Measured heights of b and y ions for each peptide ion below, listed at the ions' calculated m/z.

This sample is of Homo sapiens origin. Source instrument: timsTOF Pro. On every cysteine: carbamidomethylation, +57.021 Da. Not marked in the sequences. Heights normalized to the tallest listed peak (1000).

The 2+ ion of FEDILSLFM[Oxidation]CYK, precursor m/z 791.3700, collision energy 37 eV
(277.118 165) [b2]
(310.176 55) [y2]
(392.145 1000) [b3]
(470.207 108) [y3]
(505.229 526) [b4]
(617.242 153) [y4]
(618.313 72) [b5]
(705.345 74) [b6]
(764.311 224) [y5]
(818.429 45) [b7]
(877.395 202) [y6]
(964.427 193) [y7]
(965.498 20) [b8]
(1077.511 230) [y8]
(1112.533 40) [b9]
(1190.595 72) [y9]
(1305.622 17) [y10]
(1435.627 66) [b11]

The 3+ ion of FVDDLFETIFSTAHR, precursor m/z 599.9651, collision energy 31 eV
(247.144 892) [b2]
(359.685 792) [y6²⁺]
(383.215 375) [y3]
(477.198 375) [b4]
(484.263 492) [y4]
(571.295 867) [y5]
(590.282 325) [b5]
(661.349 708) [y11²⁺]
(718.363 1000) [y6]
(776.376 350) [y13²⁺]
(831.447 700) [y7]
(866.393 467) [b7]
(932.495 408) [y8]
(1061.537 217) [y9]
(1208.606 325) [y10]

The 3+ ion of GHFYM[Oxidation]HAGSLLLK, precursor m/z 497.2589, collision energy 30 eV
(195.088 333) [b2]
(260.197 265) [y2]
(342.156 853) [b3]
(373.281 387) [y3]
(395.160 520) [b6²⁺]
(419.761 304) [y8²⁺]
(430.679 358) [b7²⁺]
(459.190 436) [b8²⁺]
(486.365 299) [y4]
(502.706 686) [b9²⁺]
(505.219 221) [b4]
(559.248 59) [b10²⁺]
(573.397 245) [y5]
(574.810 407) [y10²⁺]
(630.419 1000) [y6]
(652.255 304) [b5]
(701.456 230) [y7]
(789.314 172) [b6]
(838.515 373) [y8]
(860.351 132) [b7]
(985.550 206) [y9]
(1004.404 157) [b9]
(1117.488 216) [b10]

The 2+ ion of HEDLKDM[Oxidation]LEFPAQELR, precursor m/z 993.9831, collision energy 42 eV
(267.109 419) [b2]
(288.203 477) [y2]
(417.246 546) [y3]
(495.220 721) [b4]
(616.341 768) [y5]
(623.315 302) [b5]
(713.394 674) [y6]
(738.342 302) [b6]
(860.462 116) [y7]
(885.377 721) [b7]
(989.505 523) [y8]
(998.461 1000) [b8]
(1274.572 640) [b10]
(1492.746 512) [y12]

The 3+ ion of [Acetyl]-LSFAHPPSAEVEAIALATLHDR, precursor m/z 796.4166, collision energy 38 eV
(243.134 208) [b2]
(290.146 318) [y2]
(321.172 449) [y5²⁺]
(356.690 314) [y6²⁺]
(390.202 98) [b3]
(413.233 363) [y7²⁺]
(427.205 220) [y3]
(448.751 253) [y8²⁺]
(461.239 498) [b4]
(475.740 212) [b9²⁺]
(505.293 453) [y9²⁺]
(540.261 465) [b10²⁺]
(540.289 457) [y4]
(540.812 298) [y10²⁺]
(589.796 278) [b11²⁺]
(598.298 282) [b5]
(605.333 127) [y11²⁺]
(641.337 625) [y5]
(654.317 510) [b12²⁺]
(689.836 775) [b13²⁺]
(695.351 498) [b6]
(712.374 588) [y6]
(719.388 323) [y13²⁺]
(746.378 302) [b14²⁺]
(754.907 261) [y14²⁺]
(781.896 90) [b15²⁺]
(798.423 204) [y15²⁺]
(825.458 576) [y7]
(846.949 388) [y16²⁺]
(873.957 355) [b17²⁺]
(879.436 110) [b8]
(895.476 404) [y17²⁺]
(896.495 1000) [y8]
(924.481 265) [b18²⁺]
(950.473 233) [b9]
(999.524 45) [y19²⁺]
(1009.579 180) [y9]
(1049.552 237) [b20²⁺]
(1079.516 224) [b10]
(1080.616 188) [y10]
(1107.066 98) [b21²⁺]
(1116.574 98) [y21²⁺]
(1178.584 192) [b11]
(1209.659 45) [y11]
(1307.627 261) [b12]
(1378.664 90) [b13]

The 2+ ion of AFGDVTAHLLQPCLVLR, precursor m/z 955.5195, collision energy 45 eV
(219.113 504) [b2]
(276.134 364) [b3]
(288.203 223) [y2]
(387.271 355) [y3]
(391.161 595) [b4]
(490.230 744) [b5]
(500.355 421) [y4]
(591.277 1000) [b6]
(660.386 388) [y5]
(662.314 463) [b7]
(757.439 595) [y6]
(799.373 529) [b8]
(885.497 289) [y7]
(912.457 884) [b9]
(998.582 413) [y8]
(1025.542 380) [b10]
(1111.666 430) [y9]
(1153.600 223) [b11]
(1248.724 421) [y10]
(1319.762 107) [y11]